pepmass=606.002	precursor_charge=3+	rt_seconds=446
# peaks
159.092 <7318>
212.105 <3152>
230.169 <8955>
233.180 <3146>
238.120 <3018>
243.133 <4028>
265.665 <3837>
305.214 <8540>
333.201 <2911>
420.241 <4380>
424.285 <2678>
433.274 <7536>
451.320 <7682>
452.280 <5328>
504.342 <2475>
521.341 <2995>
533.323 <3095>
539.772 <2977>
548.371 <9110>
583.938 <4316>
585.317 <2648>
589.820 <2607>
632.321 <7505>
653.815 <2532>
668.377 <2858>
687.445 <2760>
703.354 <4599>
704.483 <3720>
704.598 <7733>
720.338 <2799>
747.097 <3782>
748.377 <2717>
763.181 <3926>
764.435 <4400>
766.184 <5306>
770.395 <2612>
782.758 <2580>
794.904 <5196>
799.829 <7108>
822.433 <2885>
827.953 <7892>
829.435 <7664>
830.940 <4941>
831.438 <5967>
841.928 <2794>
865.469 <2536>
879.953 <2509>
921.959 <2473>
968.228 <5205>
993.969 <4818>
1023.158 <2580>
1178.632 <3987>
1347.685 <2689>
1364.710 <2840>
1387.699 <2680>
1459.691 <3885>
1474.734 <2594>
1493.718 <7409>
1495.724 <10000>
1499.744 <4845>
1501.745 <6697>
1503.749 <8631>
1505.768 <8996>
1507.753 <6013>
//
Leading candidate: (+304.21)-FWC(+57.02)WQRPK(+304.21) - 98%
Mods: a TMTpro tag on the N-terminus, carbamidomethylation on C3 and a TMTpro tag on K8
Monoisotopic mass: 1814.9900 Da
Matched intensity: 21%
Bonds covered: 5 of 7
Source protein: Gasdermin-E (GSDME, O60443)
Species: Homo sapiens
Annotated peaks:
m/z 159.092: immonium W
m/z 305.214: whole tag
m/z 424.285: a1
m/z 451.320: y1
m/z 452.280: b1
m/z 548.371: y2
m/z 589.820: y6^2+
m/z 687.445: y3-NH3
m/z 704.483: y3
m/z 770.395: a3
m/z 1178.632: y6
m/z 1347.685: b7-H2O
m/z 1364.710: y7

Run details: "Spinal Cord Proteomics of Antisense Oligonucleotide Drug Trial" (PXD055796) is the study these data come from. organism=Homo sapiens. Conditions of this sample: run type: fraction series; material: spinal cord tissue; extract: high-pH reversed-phase peptide fraction; fraction: 55. The peptides come from proteins digested with trypsin. Acquisition: HCD on Orbitrap Astral.